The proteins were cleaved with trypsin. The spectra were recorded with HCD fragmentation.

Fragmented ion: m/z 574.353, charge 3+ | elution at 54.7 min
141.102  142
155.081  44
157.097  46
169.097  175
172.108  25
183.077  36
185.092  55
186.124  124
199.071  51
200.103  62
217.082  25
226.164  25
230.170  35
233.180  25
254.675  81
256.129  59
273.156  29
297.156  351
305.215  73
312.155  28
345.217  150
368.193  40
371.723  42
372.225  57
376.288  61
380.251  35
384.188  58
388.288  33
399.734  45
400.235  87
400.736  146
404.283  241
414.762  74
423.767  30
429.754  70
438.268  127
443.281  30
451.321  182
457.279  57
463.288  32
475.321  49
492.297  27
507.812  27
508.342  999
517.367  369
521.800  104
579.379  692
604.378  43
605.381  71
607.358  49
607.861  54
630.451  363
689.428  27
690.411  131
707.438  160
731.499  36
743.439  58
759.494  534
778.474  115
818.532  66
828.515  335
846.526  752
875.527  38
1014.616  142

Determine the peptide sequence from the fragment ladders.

The precursor at m/z 574.353, charge 3+, has a neutral mass of 1720.037 Da.

The y ions, taken from the C-terminus, build up from water plus a proton (19.018):
y1 451.321: +432.303 = K(+304.21)
y2 508.342: +57.021 = G
y3 579.379: +71.037 = A
y4 707.438: +128.059 = Q
y5 778.474: +71.036 = A
y6 875.527: +97.053 = P
From the final y ion to the whole peptide (MH+): 845.52 = a stretch of undetermined residues

b ladder as read from the N-terminus, with a proton (1.007) as the base:
b1 404.283: +403.276 = V with the terminal +304.21
b2 517.367: +113.084 = L/I
b3 630.451: +113.084 = L/I
b4 759.494: +129.043 = E
b5 846.526: +87.032 = S
b7 1014.616: +168.090 = a gap that may be A + P (this step gives no order)

We match the spectrum to [TMTpro]-VLLESPAQAGK[TMTpro], calculated mass 1720.038 Da. Telling L from I takes more than these masses.

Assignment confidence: secure, 99%
Ions assigned:
141.102	int PA-CO
157.097	int SP-CO
169.097	int PA
172.108	int AQ-CO
185.092	int SP
199.071	int ES-H2O
200.103	int AQ
217.082	int ES
226.164	y1++
254.675	y2++
256.129	int SPA
297.156	int PAQ
305.215	cleaved tag
368.193	int PAQA
376.288	a1
384.188	int SPAQ
404.283	b1
429.754	y6-NH3++
438.268	y6++
451.321	y1
508.342	y2
517.367	b2
579.379	y3
630.451	b3
689.428	y4-H2O
690.411	y4-NH3
707.438	y4
731.499	a4
759.494	b4
778.474	y5
818.532	a5
828.515	b5-H2O
846.526	b5
875.527	y6
1014.616	b7